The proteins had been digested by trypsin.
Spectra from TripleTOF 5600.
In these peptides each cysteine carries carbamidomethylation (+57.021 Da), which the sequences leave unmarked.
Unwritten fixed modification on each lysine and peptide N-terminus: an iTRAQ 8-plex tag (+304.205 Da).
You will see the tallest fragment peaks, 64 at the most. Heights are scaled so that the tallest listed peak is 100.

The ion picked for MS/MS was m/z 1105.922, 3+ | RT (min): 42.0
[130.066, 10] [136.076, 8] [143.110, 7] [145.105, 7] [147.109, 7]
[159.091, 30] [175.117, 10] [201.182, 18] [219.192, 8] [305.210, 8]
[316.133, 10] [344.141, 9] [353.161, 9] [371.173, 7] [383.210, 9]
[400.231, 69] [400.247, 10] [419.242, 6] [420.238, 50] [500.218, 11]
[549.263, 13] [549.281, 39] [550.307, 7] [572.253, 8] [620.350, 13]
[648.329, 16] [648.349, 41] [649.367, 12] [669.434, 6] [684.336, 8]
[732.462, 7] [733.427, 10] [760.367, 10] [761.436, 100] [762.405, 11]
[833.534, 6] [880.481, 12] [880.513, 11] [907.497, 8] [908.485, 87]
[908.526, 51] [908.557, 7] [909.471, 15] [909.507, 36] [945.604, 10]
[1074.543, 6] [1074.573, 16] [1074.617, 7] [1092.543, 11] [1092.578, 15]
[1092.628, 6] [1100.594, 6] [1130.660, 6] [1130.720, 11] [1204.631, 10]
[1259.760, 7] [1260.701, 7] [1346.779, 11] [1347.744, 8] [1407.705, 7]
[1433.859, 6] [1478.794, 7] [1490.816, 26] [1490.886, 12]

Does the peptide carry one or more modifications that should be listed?
The answer is no.

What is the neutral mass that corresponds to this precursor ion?
The m/z less the proton mass (1.00728), all multiplied by 3, is 3314.744 Da.

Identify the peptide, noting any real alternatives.
DEVLFPSWEALFSGSSEGQLKPGAR - high, 99%

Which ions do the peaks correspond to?
159.091 (imm(W)), 175.117 (y1), 305.210 (whole tag), 353.161 (internal PSW-H2O), 371.173 (internal PSW), 383.210 (y4-NH3), 400.231 (y4), 420.238 (b1), 549.281 (b2), 620.350 (a3), 648.349 (b3), 684.336 (internal PSWEAL), 761.436 (b4), 908.485 (b5), 945.604 (y6), 1074.573 (b7-H2O), 1092.578 (b7), 1204.631 (y20 2+), 1259.760 (y9), 1346.779 (y10), 1407.705 (b9), 1490.816 (y12)